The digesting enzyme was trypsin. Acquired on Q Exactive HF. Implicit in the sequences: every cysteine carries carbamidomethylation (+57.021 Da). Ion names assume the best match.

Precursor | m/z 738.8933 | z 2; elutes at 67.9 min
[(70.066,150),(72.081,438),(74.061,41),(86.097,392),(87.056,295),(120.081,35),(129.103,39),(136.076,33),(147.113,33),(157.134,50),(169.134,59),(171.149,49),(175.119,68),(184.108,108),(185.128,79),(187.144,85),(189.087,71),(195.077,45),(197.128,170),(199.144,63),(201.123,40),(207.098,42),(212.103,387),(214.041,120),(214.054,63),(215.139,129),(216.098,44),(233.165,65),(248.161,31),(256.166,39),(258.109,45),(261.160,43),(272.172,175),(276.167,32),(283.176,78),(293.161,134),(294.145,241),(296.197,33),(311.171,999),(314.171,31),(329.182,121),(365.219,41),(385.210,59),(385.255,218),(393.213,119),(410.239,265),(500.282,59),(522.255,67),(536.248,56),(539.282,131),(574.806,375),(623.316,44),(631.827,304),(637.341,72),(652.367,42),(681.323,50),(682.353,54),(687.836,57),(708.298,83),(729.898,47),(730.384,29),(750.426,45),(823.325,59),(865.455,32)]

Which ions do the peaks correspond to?
70.066 -> immonium P | 72.081 -> immonium V | 74.061 -> immonium T | 86.097 -> immonium L/I | 87.056 -> immonium N | 175.119 -> y1 | 187.144 -> a2 | 197.128 -> b2-H2O | 215.139 -> b2 | 216.098 -> int TN | 272.172 -> y2 | 311.171 -> b3-H2O | 329.182 -> b3 | 385.255 -> y3 | 500.282 -> y4 | 574.806 -> y10++ | 623.316 -> y11-NH3++ | 631.827 -> y11++ | 637.341 -> y5 | 682.353 -> y12++ | 730.384 -> parent-NH3++ | 750.426 -> y6 | 865.455 -> y7

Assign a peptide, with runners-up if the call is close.
LTNPSVDLHDLPR, 0.99
Probably mixed in: NPVVEIDGDEMTR, 2+, precursor 737.85. Ions: 212.103 -> b2 | 276.167 -> y2 | 410.239 -> b4 | 536.248 -> y4 | 539.282 -> b5 | 652.367 -> b6 | 708.298 -> y6 | 823.325 -> y7